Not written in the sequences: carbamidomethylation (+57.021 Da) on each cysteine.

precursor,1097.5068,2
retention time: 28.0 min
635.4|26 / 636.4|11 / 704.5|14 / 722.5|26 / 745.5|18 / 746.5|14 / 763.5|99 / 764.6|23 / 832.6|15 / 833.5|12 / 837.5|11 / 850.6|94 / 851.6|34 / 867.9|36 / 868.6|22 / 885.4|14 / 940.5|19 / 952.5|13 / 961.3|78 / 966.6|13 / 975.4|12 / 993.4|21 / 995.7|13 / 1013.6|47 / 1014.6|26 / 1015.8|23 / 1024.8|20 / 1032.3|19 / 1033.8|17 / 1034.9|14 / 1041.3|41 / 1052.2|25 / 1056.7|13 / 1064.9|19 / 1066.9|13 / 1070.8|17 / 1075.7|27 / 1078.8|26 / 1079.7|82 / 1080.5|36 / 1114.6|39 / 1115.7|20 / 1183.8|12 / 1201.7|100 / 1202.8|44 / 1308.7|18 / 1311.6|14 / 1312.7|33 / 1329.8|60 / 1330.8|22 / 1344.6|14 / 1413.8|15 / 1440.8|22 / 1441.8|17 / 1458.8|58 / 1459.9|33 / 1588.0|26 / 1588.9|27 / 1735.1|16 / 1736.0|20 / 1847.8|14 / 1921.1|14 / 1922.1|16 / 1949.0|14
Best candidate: LCGEFEEQSTYSPYRTVK
Estimated confidence: low, 50%
Next best: ICGEFEEQSTYSPYRTVK, low, 50%
Measured neutral mass: 2192.999 Da
Explained peaks (top candidate):
ion	m/z
y(6)	763.5
y(7)	850.6
y(8)	1013.6
y(9)	1114.6
y(10)	1201.7
y(11)	1329.8
y(12)	1458.8
y(14)++	867.9
y(16)++	961.3
y(17)++	1041.3
b(8)	993.4
b(11)	1344.6
b(15)	1847.8
b(16)	1949.0
y(6)-H2O	745.5
y(7)-H2O	832.6
y(8)-H2O	995.7
y(11)-NH3	1312.7
y(12)-H2O	1440.8
b(8)-H2O	975.4
a(7)	837.5
y(6) M+1	764.6
y(7) M+1	851.6
y(8) M+1	1014.6
y(9) M+1	1115.7
y(10) M+1	1202.8
y(11) M+1	1330.8
y(12)-H2O M+1	1441.8
y(12) M+1	1459.9

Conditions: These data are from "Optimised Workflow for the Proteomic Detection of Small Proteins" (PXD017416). Organism of origin: Bacillus subtilis subsp. subtilis str. 168. Experimental condition: strain: 168 trp+; material: cells (intracellular proteins); extract: Lys-C digest; method: LTQ Orbitrap Elite, CID. Fragmentation: CID. MS2 resolution: low (0.5 m/z tolerance).